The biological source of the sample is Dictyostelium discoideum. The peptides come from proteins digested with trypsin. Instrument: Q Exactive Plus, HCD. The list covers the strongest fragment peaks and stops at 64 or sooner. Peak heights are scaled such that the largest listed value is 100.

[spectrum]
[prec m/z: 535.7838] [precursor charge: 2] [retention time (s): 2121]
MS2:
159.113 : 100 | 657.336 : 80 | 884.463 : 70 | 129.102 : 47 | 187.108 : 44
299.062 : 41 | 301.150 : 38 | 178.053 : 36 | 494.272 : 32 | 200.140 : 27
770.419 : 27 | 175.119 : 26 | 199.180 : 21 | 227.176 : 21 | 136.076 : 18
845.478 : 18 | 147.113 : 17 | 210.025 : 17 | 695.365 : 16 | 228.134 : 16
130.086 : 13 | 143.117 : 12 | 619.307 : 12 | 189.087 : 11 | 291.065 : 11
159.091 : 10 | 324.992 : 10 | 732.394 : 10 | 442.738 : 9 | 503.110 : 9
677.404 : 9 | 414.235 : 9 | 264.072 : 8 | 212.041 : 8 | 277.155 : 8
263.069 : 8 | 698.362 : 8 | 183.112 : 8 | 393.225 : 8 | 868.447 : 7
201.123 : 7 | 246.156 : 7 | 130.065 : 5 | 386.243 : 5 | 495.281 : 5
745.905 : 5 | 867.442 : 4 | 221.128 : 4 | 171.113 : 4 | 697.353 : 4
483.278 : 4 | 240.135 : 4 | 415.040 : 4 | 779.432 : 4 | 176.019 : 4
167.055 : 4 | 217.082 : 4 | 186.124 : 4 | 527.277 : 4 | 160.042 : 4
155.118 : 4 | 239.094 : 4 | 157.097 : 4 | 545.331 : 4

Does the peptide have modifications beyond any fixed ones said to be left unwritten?
None to report.

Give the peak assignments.
175.12 = y1 +R; 246.16 = y2 +A; 393.23 = y3 +F; 494.27 = y4 +T; 657.34 = y5 +Y; 770.42 = y6 +L; 884.46 = y7 +N; 442.74 = y7^2; 187.11 = b2 +SV; 301.15 = b3 +N; 414.24 = b4 +L; 867.44 = y7-NH3; 159.11 = a2; 386.24 = a4; 527.28 = precursor-NH3^2; 200.14 = internal-NL-CO; 228.13 = internal-NL; 277.16 = internal-LY; 136.08 = imm. Y

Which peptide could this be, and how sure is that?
{"SVNLYTFAR": 0.99}

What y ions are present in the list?
y1, y2, y3, y4, y5, y6 and y7.

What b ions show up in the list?
b2, b3 and b4.

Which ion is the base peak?
That's a2 at m/z 159.113, in other words the first 2 residues (SV), charge 1+, minus CO.

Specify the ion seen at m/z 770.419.
The ion y6 accounts for m/z 770.419: the last 6 residues (LYTFAR), charge 1+.